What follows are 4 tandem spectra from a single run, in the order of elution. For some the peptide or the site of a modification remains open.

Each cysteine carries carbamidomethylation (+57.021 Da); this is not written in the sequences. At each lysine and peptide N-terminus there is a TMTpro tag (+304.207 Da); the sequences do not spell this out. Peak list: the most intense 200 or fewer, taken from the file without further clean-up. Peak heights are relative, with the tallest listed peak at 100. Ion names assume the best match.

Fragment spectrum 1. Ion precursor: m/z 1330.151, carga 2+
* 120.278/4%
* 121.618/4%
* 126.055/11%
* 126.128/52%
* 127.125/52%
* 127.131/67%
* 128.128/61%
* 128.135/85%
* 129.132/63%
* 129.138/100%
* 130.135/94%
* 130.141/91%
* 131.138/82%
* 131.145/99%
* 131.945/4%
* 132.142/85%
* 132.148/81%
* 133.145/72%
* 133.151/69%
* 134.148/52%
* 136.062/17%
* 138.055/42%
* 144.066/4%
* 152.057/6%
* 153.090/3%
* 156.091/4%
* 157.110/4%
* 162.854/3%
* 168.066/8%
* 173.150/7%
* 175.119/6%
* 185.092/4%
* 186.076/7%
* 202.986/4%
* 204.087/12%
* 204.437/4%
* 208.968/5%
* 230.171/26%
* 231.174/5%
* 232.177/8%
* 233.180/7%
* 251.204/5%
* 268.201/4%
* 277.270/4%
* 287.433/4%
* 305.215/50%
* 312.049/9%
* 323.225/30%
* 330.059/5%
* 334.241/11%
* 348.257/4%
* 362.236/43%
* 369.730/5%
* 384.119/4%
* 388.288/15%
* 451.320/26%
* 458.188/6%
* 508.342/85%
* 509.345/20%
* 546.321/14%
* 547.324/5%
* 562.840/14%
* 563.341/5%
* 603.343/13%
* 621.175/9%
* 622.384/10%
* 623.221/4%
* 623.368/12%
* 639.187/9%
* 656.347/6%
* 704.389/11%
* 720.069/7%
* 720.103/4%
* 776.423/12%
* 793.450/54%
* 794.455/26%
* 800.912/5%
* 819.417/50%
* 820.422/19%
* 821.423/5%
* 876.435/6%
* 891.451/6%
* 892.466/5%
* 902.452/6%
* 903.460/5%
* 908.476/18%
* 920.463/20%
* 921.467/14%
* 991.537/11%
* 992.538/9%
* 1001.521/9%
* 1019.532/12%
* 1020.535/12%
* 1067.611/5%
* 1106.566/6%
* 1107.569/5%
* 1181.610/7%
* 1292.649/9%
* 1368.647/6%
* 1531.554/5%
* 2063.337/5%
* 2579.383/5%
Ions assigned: tag reporter = 129.138, tag reporter = 131.145, tag reporter = 130.135, tag reporter = 130.141, tag reporter = 128.135, tag reporter = 132.142, y2 = 508.342, tag reporter = 131.138, tag reporter = 132.148, tag reporter = 133.145, tag reporter = 133.151, tag reporter = 127.131, tag reporter = 129.132, tag reporter = 128.128, y5 = 793.450, tag reporter = 134.148, tag reporter = 126.128, tag reporter = 127.125, b6 = 819.417, intact tag = 305.215, b1 = 362.236, y1 = 451.320, y5 isotope = 794.455, b7 = 920.463, y2 isotope = 509.345, b6 isotope = 820.422, y6 = 908.476, b3 = 546.321, b7 isotope = 921.467, b4 = 603.343, y5-NH3 = 776.423, b8 = 1019.532, b8 isotope = 1020.535, a1 = 334.241, a8 = 991.537, b5 = 704.389, y3 = 622.384, a8 isotope = 992.538, b8-H2O = 1001.521, y6-NH3 = 891.451, b9 = 1106.566, int. PSGTD = 458.188, b7-H2O = 902.452, b9 isotope = 1107.569, b6 2nd isotope = 821.423, b7-H2O isotope = 903.460, b3 isotope = 547.324, a7 = 892.466, int. PS = 185.092
What it could be:
- GPSGTDTVSGQSNSGNN[Deamidated]GNNGK with an M+1 precursor | 0.85
Monoisotopic mass: 2657.2774 Da; Source protein: Trinucleotide repeat-containing gene 6B protein (Tnrc6b, Q8BKI2); Observed mass: 2658.287 Da (M+1 peak)

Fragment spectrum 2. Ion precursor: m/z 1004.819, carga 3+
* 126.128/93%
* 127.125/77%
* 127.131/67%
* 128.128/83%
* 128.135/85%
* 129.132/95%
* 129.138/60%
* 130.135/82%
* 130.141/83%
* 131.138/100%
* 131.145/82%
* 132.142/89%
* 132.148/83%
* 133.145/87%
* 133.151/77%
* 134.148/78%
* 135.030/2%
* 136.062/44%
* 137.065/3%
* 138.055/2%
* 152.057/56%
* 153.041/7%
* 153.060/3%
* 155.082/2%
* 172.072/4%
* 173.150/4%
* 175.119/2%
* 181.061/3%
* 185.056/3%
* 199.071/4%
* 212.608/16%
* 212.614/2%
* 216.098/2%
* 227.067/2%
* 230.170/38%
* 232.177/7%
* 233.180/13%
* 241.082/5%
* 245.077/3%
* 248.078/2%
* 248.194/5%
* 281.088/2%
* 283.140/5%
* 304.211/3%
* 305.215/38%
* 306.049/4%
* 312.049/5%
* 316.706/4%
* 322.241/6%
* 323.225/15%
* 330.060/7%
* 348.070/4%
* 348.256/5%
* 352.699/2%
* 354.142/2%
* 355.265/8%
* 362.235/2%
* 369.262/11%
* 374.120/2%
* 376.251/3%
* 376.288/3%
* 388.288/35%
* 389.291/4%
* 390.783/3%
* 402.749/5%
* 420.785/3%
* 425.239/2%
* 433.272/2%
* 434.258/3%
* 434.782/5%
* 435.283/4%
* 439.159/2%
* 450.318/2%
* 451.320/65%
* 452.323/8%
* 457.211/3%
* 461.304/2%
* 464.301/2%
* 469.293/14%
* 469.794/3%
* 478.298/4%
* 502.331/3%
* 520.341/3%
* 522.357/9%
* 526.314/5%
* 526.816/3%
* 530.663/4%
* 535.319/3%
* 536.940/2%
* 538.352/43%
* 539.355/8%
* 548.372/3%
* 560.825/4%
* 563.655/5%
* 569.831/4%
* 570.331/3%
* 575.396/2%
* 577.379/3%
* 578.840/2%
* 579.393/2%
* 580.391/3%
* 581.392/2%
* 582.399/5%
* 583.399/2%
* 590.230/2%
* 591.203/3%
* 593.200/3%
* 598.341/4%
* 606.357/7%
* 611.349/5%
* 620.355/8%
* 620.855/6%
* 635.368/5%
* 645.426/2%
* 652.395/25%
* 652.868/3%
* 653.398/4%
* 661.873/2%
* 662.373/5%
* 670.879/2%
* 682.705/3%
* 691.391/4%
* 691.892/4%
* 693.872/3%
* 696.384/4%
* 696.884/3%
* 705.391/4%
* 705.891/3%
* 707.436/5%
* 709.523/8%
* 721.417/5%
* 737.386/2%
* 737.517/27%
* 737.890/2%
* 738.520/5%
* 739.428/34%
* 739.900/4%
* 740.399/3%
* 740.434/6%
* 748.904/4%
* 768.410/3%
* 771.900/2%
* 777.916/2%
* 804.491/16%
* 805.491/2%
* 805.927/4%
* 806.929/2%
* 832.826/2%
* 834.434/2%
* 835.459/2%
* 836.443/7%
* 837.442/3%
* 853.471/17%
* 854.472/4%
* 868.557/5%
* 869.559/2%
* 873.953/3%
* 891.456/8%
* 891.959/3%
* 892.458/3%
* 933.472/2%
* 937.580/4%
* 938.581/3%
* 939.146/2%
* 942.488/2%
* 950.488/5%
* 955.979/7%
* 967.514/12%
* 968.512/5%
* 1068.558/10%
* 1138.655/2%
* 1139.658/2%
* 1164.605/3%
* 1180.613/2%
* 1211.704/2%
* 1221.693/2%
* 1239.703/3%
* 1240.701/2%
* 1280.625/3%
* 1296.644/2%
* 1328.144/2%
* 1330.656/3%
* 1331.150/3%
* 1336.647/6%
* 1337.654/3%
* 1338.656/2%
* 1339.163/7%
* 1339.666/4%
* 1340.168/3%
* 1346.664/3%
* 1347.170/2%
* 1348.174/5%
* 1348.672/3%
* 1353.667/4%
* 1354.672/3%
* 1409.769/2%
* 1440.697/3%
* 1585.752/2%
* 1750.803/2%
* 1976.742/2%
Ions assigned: tag reporter = 131.138, tag reporter = 129.132, tag reporter = 126.128, tag reporter = 132.142, tag reporter = 133.145, tag reporter = 128.135, tag reporter = 130.141, tag reporter = 132.148, tag reporter = 128.128, tag reporter = 131.145, tag reporter = 130.135, tag reporter = 134.148, tag reporter = 127.125, tag reporter = 133.151, tag reporter = 127.131, y1 = 451.320, tag reporter = 129.138, y2 = 538.352, intact tag = 305.215, y4 = 739.428, b1 = 737.517, y3 = 652.395, y5 = 853.471, b3-H3PO4 2+ = 469.293, y6 = 967.514, b1 2+ = 369.262, y7 = 1068.558, y1 isotope = 452.323, b7-H3PO4 2+ = 620.355, a1 = 709.523, y2 isotope = 539.355, y5-NH3 = 836.443, y4 isotope = 740.434, y11-NH3 = 1336.647, b7-H3PO4 2+ isotope = 620.855, b2 = 868.557, y6 isotope = 968.512, b5-H3PO4 2+ = 526.314, y3-NH3 = 635.368, b1 isotope = 738.520, y6-NH3 = 950.488, b2 2+ = 434.782, y4-H2O = 721.417, y5 isotope = 854.472, b3-H3PO4 = 937.580, b6-H3PO4 2+ = 569.831, y3 isotope = 653.398, y11 = 1353.667, y11-NH3 3rd isotope = 1339.666, b2 2+ isotope = 435.283, int. GGG = 172.072, b7-H3PO4 = 1239.703, y2-H2O = 520.341, b6-H3PO4 2+ isotope = 570.331, b3-H3PO4 2+ isotope = 469.794, y12 = 1440.697, y11 isotope = 1354.672, b8-H3PO4 2+ = 693.872, y11-NH3 isotope = 1337.654, y5-NH3 isotope = 837.442, b3-H3PO4 isotope = 938.581, b5-H3PO4 2+ isotope = 526.816, b9-H3PO4 2+ isotope = 737.890, b6-H3PO4 isotope = 1139.658, y5-H2O = 835.459, y11-NH3 2nd isotope = 1338.656, b6-H3PO4 = 1138.655, b7-H3PO4 isotope = 1240.701, y10 = 1296.644, b2 isotope = 869.559, b9-H3PO4 2+ = 737.386
What it could be:
- KMS[Phospho]GGSTM[Oxidation]SSGGGNTNNSNSK with an M+1 precursor | 0.70
- KMSGGS[Phospho]TM[Oxidation]SSGGGNTNNSNSK with an M+1 precursor | 0.25
Too few site-determining ions to place the modification firmly.
Source protein: LIM domain-binding protein 1 (Ldb1, P70662); Observed mass: 3011.435 Da (M+1 peak)

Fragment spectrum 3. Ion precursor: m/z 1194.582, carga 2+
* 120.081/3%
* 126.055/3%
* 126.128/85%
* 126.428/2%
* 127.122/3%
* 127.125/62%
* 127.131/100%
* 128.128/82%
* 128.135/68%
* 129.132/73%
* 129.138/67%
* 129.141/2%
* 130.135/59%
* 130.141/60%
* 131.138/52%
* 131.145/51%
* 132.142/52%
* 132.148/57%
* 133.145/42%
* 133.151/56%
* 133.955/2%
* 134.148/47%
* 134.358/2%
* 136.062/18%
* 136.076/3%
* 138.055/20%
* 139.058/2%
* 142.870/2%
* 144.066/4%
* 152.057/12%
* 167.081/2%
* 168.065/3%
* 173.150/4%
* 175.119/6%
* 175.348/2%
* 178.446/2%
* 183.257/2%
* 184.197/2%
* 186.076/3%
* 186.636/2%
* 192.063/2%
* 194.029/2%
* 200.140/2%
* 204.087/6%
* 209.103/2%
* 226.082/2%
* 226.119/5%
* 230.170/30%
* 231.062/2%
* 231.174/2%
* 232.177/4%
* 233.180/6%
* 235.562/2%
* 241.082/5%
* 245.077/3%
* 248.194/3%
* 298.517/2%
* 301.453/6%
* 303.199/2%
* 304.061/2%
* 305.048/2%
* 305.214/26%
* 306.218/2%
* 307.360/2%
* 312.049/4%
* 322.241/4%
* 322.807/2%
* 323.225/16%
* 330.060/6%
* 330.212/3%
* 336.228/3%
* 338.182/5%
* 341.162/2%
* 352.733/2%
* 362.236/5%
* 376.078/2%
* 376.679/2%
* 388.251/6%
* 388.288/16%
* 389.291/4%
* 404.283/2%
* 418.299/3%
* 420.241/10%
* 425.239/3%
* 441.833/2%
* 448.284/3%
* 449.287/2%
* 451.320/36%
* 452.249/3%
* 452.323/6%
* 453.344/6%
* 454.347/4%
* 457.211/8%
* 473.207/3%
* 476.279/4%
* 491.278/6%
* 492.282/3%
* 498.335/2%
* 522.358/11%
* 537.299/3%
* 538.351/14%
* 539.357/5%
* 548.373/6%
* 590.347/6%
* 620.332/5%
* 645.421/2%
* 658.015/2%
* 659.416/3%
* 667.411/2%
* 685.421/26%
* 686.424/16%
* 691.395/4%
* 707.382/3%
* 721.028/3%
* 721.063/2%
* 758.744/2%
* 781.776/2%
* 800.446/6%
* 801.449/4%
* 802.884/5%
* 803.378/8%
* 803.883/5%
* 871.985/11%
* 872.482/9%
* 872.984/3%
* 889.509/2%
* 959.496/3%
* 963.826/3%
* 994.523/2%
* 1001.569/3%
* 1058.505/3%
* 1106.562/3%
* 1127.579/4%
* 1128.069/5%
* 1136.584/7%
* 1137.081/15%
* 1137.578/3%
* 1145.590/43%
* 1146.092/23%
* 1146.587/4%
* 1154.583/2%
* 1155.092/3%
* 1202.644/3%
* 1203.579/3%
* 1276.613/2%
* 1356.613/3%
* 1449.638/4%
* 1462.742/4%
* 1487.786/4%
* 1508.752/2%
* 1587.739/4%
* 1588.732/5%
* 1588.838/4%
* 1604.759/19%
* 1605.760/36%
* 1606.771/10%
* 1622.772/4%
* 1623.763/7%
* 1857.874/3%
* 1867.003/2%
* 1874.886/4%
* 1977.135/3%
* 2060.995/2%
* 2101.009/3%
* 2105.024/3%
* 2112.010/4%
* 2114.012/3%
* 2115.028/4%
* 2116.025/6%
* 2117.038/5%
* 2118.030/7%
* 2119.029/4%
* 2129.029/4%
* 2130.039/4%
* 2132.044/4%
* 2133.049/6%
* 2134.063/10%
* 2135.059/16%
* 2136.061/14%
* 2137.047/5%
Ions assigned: tag reporter = 127.131, tag reporter = 126.128, tag reporter = 128.128, tag reporter = 129.132, tag reporter = 128.135, tag reporter = 129.138, tag reporter = 127.125, tag reporter = 130.141, tag reporter = 130.135, tag reporter = 132.148, tag reporter = 133.151, tag reporter = 131.138, tag reporter = 132.142, tag reporter = 131.145, tag reporter = 134.148, tag reporter = 133.145, y1 = 451.320, b14-H3PO4 isotope = 1605.760, intact tag = 305.214, y3 = 685.421, b14-H3PO4 = 1604.759, y3 isotope = 686.424, y2 = 538.351, b14-H3PO4 2nd isotope = 1606.771, y4 = 800.446, y1 isotope = 452.323, b14-H3PO4 2+ = 802.884, y2 isotope = 539.357, b4 = 620.332, b1 = 362.236, y4 isotope = 801.449, b2 = 476.279, tag reporter = 127.122, b8-H2O = 959.496, a2 = 448.284, F immonium = 120.081, intact tag isotope = 306.218, y3-H2O = 667.411, tag reporter = 129.141
What it could be:
- GNGSGGSRENST[Phospho]VDFSK with an M+1 precursor | 0.50
- GNGSGGSRENS[Phospho]TVDFSK with an M+1 precursor | 0.40
- GNGSGGS[Phospho]RENSTVDFSK with an M+1 precursor | 0.05
Too few site-determining ions to place the modification firmly.
Source protein: Sodium bicarbonate cotransporter 3 (Slc4a7, Q8BTY2); Observed mass: 2387.149 Da (M+1 peak)

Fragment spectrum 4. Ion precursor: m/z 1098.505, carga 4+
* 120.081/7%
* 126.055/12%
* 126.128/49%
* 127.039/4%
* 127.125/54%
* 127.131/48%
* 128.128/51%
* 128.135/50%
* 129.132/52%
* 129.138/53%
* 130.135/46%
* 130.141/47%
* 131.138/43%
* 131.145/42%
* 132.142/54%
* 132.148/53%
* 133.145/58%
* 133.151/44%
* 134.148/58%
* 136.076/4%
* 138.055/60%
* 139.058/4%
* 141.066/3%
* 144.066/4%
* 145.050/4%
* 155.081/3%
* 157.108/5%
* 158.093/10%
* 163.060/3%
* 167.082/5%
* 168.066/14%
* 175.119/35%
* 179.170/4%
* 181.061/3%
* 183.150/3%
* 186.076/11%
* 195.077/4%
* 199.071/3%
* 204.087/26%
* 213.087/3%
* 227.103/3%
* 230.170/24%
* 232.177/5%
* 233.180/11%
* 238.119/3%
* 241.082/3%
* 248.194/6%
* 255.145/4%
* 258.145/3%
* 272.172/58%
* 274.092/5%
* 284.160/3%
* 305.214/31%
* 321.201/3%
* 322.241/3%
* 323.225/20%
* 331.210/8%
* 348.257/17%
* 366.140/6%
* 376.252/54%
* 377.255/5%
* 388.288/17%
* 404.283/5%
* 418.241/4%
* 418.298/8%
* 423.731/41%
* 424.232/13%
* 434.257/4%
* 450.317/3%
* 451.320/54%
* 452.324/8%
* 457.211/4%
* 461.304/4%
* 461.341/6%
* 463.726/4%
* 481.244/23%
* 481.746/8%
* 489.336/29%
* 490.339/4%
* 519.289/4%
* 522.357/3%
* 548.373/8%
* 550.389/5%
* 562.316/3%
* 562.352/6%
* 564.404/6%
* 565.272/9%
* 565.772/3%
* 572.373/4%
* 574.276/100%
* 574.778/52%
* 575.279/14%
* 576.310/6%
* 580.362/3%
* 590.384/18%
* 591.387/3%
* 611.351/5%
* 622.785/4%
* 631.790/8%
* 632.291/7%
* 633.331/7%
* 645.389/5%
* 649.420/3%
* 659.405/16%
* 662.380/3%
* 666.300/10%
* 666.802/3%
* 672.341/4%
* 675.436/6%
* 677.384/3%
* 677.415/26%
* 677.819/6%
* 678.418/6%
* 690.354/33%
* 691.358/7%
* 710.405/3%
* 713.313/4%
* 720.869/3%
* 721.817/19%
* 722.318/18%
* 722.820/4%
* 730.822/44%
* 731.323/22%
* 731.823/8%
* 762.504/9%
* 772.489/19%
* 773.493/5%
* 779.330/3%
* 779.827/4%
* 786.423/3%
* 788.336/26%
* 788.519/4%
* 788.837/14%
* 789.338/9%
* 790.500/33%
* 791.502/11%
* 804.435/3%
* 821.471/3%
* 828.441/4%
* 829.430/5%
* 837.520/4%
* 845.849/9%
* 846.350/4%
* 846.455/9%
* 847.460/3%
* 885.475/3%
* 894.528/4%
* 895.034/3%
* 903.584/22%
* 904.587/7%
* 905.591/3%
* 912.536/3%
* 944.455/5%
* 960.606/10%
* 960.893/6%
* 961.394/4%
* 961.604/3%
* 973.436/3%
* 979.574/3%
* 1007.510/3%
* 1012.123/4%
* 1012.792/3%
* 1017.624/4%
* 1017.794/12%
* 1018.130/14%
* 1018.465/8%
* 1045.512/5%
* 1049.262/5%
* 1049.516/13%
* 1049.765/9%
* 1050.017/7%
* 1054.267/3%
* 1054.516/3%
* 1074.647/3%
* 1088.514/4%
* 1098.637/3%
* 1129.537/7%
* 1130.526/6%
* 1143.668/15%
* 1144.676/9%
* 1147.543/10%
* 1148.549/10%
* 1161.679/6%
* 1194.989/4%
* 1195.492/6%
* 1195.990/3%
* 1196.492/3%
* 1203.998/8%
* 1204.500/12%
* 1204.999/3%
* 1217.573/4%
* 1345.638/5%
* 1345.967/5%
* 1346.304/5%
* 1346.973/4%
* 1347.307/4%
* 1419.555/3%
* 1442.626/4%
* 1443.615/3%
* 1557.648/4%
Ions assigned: y12 2+ = 574.276, tag reporter = 134.148, tag reporter = 133.145, tag reporter = 132.142, b1 = 376.252, tag reporter = 127.125, tag reporter = 129.138, tag reporter = 132.148, tag reporter = 129.132, y12 2+ isotope = 574.778, tag reporter = 128.128, tag reporter = 128.135, tag reporter = 126.128, tag reporter = 127.131, tag reporter = 130.141, tag reporter = 130.135, tag reporter = 133.151, y15-H3PO4 2+ = 730.822, tag reporter = 131.138, tag reporter = 131.145, y9 2+ = 423.731, y1 = 175.119, b5 = 790.500, y8 = 690.354, intact tag = 305.214, b2 = 489.336, b4 = 677.415, y10 2+ = 481.244, y15-H3PO4 2+ isotope = 731.323, b6 = 903.584, b5-H2O = 772.489, b3 = 590.384, a1 = 348.257, b4-H2O = 659.405, b10-H3PO4 = 1143.668, y12 2+ 2nd isotope = 575.279, y9 2+ isotope = 424.232, y24-H3PO4 2+ isotope = 1204.500, b5 isotope = 791.502, y1-NH3 = 158.093, y12 = 1147.543, y14-H3PO4 2+ = 666.300, b7 = 960.606, y12 isotope = 1148.549, y9 = 846.455, a5 = 762.504, b10-H3PO4 isotope = 1144.676, y12-H2O 2+ = 565.272, y3 = 331.210, y13 2+ = 631.790, y10 2+ isotope = 481.746, y24-H3PO4 2+ = 1203.998, y15-H3PO4 2+ 2nd isotope = 731.823, y8 isotope = 691.358, y12-H2O = 1129.537, b6 isotope = 904.587, y13 2+ isotope = 632.291, y7 = 633.331, b4 isotope = 678.418, y6 = 576.310, a2 = 461.341, y12-NH3 = 1130.526, y1-H2O = 157.108, y10-NH3 = 944.455, y9-NH3 = 829.430, b1 isotope = 377.255, b5-H2O isotope = 773.493, y4 = 418.241, y8-H2O = 672.341, b3-H2O = 572.373, b2 isotope = 490.339, y13-H2O 2+ = 622.785, y5 = 519.289, y9-H2O = 828.441, b8 = 1017.624, y12-H2O 2+ isotope = 565.772, y24-H3PO4 2+ 2nd isotope = 1204.999, y9 isotope = 847.460, b9 = 1074.647, y14-H3PO4 2+ isotope = 666.802, b7 isotope = 961.604, b3 isotope = 591.387, b6 2nd isotope = 905.591, a4 = 649.420
What it could be:
- AITSLLGGGS[Phospho]PKNNTAADTEDEES[Phospho]DGEDRGGGTSGVR with an M+2 precursor | 0.55
- AITSLLGGGSPKNNT[Phospho]AADTEDEES[Phospho]DGEDRGGGTSGVR with an M+2 precursor | 0.20
- AITSLLGGGSPKNNTAADT[Phospho]EDEES[Phospho]DGEDRGGGTSGVR with an M+2 precursor | 0.20
Too few site-determining ions to place the modification firmly.
Source protein: Isoform 2 of Nipped-B-like protein (Nipbl, Q6KCD5-2); Observed mass: 4389.991 Da (M+2 peak)

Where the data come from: This sample is of Mus musculus origin. Cleavage enzyme: trypsin. Fragmentation: HCD; instrument: Q Exactive HF.